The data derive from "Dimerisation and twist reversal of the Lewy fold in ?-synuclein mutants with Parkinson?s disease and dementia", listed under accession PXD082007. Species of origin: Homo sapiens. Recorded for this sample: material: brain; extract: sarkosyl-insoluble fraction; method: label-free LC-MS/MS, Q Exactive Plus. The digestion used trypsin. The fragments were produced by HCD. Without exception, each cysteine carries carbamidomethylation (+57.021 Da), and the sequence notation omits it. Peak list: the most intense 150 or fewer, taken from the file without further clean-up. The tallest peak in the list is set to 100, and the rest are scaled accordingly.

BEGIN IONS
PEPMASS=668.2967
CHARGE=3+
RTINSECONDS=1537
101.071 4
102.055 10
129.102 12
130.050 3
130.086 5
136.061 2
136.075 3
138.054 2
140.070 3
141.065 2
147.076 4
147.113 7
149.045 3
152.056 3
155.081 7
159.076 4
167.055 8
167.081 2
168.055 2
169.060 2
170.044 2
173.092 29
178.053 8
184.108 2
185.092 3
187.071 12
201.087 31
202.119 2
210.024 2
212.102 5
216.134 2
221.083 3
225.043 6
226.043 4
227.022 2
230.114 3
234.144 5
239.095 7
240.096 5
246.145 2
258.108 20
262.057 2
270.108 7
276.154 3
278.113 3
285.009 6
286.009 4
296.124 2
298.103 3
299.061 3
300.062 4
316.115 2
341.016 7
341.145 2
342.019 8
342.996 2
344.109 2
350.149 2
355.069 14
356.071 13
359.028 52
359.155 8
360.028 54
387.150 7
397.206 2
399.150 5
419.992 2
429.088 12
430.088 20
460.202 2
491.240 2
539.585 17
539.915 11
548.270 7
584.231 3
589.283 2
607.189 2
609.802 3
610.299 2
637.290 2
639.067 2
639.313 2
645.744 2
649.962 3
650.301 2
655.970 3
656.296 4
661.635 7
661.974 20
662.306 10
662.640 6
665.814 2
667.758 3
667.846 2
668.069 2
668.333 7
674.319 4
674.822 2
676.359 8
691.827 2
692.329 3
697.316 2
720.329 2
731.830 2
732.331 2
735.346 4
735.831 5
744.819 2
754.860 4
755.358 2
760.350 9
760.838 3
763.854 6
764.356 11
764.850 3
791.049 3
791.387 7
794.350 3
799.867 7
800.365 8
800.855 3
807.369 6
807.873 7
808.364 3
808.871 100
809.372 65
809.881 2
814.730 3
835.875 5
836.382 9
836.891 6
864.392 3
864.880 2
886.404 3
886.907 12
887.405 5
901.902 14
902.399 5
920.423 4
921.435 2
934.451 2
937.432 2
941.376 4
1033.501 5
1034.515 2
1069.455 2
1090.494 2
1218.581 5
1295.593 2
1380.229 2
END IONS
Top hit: AEGEPGDEGQLEDKGSQEK
How sure: 99%
Formula: C80H127N23O37; Bonds covered: 15 of 18; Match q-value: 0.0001; Protein match: Transcription elongation factor A protein-like 6 (TCEAL6, Q6IPX3); Location: 50-68; Measured neutral mass: 2001.868 Da
What each peak is: 147.11 (y1); 276.15 (y2); 491.24 (y4); 548.27 (y5); 676.36 (y6); 791.39 (y7); 920.42 (y8); 1033.50 (y9); 1218.58 (y11); 609.80 (y11++); 674.32 (y12++); 731.83 (y13++); 760.35 (y14++); 808.87 (y15++); 901.90 (y17++); 201.09 (b2); 258.11 (b3); 387.15 (b4); 129.10 (y1-H2O); 130.09 (y1-NH3); 665.81 (y12-NH3++); 799.87 (y15-H2O++); 800.37 (y15-NH3++); 864.39 (y16-H2O++); 864.88 (y16-NH3++); 173.09 (a2); 230.11 (a3); 359.16 (a4); 270.11 (int. PGD); 298.10 (int. EGE-H2O); 316.12 (int. EGE); 341.15 (int. GEPG); 399.15 (int. EPGD); 584.23 (int. PGDEGQ); 101.07 (Q immonium); 102.06 (E immonium); 610.30 (y11++ iso1); 674.82 (y12++ iso1); 732.33 (y13++ iso1); 809.37 (y15++ iso1); 809.88 (y15++ iso2); 902.40 (y17++ iso1); 921.44 (y8 iso1)